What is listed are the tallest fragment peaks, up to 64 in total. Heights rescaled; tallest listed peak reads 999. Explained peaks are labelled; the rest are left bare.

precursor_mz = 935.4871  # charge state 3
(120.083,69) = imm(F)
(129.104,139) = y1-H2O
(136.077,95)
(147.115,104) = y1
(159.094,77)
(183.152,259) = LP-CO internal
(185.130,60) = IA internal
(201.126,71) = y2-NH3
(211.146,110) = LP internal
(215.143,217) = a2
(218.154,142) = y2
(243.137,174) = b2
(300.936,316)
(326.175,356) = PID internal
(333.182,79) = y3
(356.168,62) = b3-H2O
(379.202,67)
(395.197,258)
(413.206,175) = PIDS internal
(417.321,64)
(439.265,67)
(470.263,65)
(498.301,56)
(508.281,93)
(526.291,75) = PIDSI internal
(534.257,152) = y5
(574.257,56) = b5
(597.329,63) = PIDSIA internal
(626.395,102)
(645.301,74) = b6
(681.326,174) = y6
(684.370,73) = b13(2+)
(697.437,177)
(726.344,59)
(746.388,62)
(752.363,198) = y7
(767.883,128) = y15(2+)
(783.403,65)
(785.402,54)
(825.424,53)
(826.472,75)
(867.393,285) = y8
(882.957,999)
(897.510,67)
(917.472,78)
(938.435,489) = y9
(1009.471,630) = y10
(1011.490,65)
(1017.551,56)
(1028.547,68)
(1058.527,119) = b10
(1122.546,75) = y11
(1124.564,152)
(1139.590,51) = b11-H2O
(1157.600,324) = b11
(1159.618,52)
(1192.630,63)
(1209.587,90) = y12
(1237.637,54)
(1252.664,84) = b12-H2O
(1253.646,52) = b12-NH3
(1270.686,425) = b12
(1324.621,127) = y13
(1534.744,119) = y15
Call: ELMAEAGDKLVLPIDSIAADAFSNDAK, 0.99
Calculated monoisotopic mass: 2803.3950 Da | Error: +15.9 ppm | Bond coverage: 19 of 26 | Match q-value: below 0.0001 | Measured neutral mass: 2803.439 Da | Order taken from the database: E1-L2, M3-E5, G7-L10, S23-N24

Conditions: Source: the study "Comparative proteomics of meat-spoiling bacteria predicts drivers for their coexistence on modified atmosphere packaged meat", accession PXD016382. Sample conditions: material: bacterial cells; medium: meat simulation medium; time: exponential growth phase. The digest was prepared with trypsin. Measured on Q Exactive HF-X (HCD).